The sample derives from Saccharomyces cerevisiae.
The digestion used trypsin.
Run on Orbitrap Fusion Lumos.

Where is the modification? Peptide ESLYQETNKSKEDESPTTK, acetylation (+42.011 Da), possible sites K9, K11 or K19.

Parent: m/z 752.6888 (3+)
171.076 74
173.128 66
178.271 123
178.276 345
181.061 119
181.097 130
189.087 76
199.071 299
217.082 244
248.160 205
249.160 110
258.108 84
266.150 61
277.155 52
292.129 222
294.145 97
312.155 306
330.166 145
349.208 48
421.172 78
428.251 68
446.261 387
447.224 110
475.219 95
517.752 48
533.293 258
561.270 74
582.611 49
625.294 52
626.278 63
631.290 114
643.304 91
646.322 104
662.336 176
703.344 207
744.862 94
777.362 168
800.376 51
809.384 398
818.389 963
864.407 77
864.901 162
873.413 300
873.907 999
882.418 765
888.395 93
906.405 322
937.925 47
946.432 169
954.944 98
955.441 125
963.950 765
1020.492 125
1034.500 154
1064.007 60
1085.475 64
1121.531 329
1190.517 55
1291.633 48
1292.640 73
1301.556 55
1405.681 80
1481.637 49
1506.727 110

Answer: K9 (ESLYQETNK(+42.01)SKEDESPTTK). K9, not K11, is consistent with y10^2 at 561.270, y9 at 1034.500 and y10 at 1121.531. y4 at 446.261, y8 at 906.405 and y10 at 1121.531 will fit K9 but will not fit K19.

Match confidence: good, 90%
Assigned peaks:
y15-NH3^2: 873.907
y14^2: 818.389
y15^2: 882.418
y16^2: 963.950
y14-H2O^2: 809.384
y4: 446.261
y10: 1121.531
y8: 906.405
b3-H2O: 312.155
y15-H2O^2: 873.413
b2-H2O: 199.071
y5: 533.293
b2: 217.082
internal YQ: 292.129
y12^2: 703.344
y2: 248.160
y6: 662.336
y7: 777.362
y9: 1034.500
b3: 330.166
y17^2: 1020.492
y16-NH3^2: 955.441
internal LY-CO: 249.160
y13: 1506.727
y11^2: 646.322
y16-H2O^2: 954.944
b4-H2O: 475.219
y13-H2O^2: 744.862
y8-H2O: 888.395
internal QE: 258.108
y12: 1405.681
internal YQE: 421.172
a2: 189.087
y10^2: 561.270
y11+i: 1292.640
y4-H2O: 428.251
y18^2: 1064.007
internal LY: 277.155
y3: 349.208
y11: 1291.633
y9^2: 517.752